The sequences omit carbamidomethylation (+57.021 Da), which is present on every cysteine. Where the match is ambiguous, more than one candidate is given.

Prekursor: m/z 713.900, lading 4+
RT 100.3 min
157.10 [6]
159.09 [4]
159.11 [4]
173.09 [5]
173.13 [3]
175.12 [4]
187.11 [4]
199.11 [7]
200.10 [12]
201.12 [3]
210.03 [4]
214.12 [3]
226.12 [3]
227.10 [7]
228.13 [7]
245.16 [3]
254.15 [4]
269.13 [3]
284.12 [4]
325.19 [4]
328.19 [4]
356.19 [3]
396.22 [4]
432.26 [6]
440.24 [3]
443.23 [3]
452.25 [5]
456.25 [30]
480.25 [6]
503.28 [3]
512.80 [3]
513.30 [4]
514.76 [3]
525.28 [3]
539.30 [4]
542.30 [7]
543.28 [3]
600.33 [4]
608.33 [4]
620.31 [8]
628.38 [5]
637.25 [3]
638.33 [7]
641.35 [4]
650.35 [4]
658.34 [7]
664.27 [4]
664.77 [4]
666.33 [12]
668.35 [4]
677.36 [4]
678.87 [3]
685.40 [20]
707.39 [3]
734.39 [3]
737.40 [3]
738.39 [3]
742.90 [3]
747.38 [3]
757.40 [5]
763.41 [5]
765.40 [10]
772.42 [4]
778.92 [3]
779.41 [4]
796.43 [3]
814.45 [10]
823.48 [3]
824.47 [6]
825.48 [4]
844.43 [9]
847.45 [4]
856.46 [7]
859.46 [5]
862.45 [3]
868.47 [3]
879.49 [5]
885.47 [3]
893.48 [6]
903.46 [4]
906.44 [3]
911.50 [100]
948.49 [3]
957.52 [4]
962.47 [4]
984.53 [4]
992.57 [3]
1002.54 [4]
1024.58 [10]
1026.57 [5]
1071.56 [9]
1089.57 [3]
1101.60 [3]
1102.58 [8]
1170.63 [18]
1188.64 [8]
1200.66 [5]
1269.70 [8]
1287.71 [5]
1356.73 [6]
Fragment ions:
- y8, 911.50
- y8++, 456.25
- y6, 685.40
- AQ internal, 200.10
- PEGPVW internal, 666.33
- y9, 1024.58
- y7, 814.45
- b6, 542.30
- b3, 228.13
- b18-H2O++, 856.46
- PT internal, 199.11
- PE internal, 227.10
- y3, 432.26
- b2, 157.10
- PEGPV internal, 480.25
- y8-H2O, 893.48
- b16-H2O++, 763.41
- y5, 628.38
- y19-NH3++, 984.53
- SV-CO internal, 159.11
- Imm-W, 159.09
- SV internal, 187.11
- GPV internal, 254.15
- y9++ 13C, 513.30
- y17+++, 600.33
- PEG internal, 284.12
- b16++, 772.42
- LS internal, 201.12
- y7-H2O, 796.43
- b4, 356.19
- y9++, 512.80
- b8-H2O, 737.40
- LS-CO internal, 173.13
- b5, 443.23
- VN internal, 214.12
Rank 1: GVAQSVVNLSVHGPPTVSVLPEGPVWVK - 0.99
Molecular formula: C131H210N34O37
Explained intensity: 52%
Bonds covered: 13 of 27
Protein: Basement membrane-specific heparan sulfate proteoglycan core protein (HSPG2, P98160)
Protein positions: 3098-3125
Protein's organism: Homo sapiens
Observed mass: 2851.571 Da
Cleavage: one end was not made by the enzyme

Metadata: Sample source (organism): Homo sapiens. Decellularized scaffolds homogenized, reduced, alkylated, PNGase F and trypsin digested, C18 stage-tip desalted; nanoLC 90 min gradient, Orbitrap Fusion Lumos, HCD data-dependent acquisition, label-free. The sample: material: decellularized lung tissue. The protein sample was treated with trypsin for digestion. These are HCD spectra acquired on Orbitrap Fusion Lumos.